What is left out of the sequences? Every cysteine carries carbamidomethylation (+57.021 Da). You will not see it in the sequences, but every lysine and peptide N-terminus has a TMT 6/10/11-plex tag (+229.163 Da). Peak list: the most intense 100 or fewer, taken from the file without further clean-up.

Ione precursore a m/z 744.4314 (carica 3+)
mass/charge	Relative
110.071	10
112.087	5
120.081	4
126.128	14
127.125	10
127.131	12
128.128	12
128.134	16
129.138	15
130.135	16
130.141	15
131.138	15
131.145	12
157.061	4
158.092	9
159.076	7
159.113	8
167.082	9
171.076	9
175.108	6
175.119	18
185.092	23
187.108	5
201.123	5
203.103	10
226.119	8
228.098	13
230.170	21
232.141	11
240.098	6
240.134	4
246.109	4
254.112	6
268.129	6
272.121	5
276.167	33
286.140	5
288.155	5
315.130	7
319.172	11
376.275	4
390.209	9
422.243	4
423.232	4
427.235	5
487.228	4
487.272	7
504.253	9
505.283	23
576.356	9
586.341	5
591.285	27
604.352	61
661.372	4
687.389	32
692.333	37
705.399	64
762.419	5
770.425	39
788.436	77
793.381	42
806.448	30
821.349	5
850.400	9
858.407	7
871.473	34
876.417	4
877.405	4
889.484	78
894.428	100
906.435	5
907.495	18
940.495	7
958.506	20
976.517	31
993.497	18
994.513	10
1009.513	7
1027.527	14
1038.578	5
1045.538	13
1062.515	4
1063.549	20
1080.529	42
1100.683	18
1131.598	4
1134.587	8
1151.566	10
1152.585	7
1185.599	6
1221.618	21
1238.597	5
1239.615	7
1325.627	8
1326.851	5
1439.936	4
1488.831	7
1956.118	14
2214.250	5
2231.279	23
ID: RKEIDLLLGQTDDTR
Chance of being right: 90%
Chemical formula: C90[13C]8H169N25[15N]2O31
Theoretical neutral mass: 2230.2687 Da
Precursor error: +1.6 ppm
Intensity explained: 19%
Neutral mass: 2230.272 Da
Marked peaks: 112.087 [R-NH3 immonium]; 126.128 [tag reporter]; 127.125 [tag reporter]; 127.131 [tag reporter]; 128.128 [tag reporter]; 128.134 [tag reporter]; 129.138 [tag reporter]; 130.135 [tag reporter]; 130.141 [tag reporter]; 131.138 [tag reporter]; 131.145 [tag reporter]; 158.092 [y1-NH3]; 175.119 [y1]; 230.170 [tag ion]; 276.167 [y2]; 1100.683 [b5]; 1131.598 [y10]; 1326.851 [b7]; 1439.936 [b8]; 1956.118 [b13]; 2231.279 [parent]

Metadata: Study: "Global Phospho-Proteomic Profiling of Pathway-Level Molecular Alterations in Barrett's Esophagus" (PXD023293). The material is from Homo sapiens. Conditions of this sample: material: esophageal biopsy; multiplexed: Barrett's esophagus, paired adjacent normal and non-Barrett's control biopsies. Digestion of the proteins employed trypsin. The instrument was Q Exactive HF-X. Fragment peaks have been charge-reduced to 1+ wherever their charge could be determined.